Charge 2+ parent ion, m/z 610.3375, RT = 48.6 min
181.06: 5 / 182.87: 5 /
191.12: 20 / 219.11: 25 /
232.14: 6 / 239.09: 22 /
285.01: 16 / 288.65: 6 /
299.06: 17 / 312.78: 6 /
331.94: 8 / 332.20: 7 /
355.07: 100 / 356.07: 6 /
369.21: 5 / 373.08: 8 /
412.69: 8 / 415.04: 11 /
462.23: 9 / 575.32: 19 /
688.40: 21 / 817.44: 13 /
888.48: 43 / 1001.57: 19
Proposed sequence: AFIAELLTEGR - high
Chemical formula: C55H90N14O17
Bond coverage: 7 of 10
Protein match: AP (Apurinic or apyrimidinic) endonuclease, xth family (xth, Q8KAM0)
Order not fixed by the main ion series: A1-F2, T8-E9, G10-R11
Assignments: y2 = 232.14, y4 = 462.23, y5 = 575.32, y6 = 688.40, y7 = 817.44, y8 = 888.48, y9 = 1001.57, b2 = 219.11, b3 = 332.20, a2 = 191.12

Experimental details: This one is from Chlorobaculum tepidum TLS. Sample details: material: extracellular sulfur globules; time: 20 hours post incubation. Cleaved with trypsin. Ion dissociation was performed by HCD.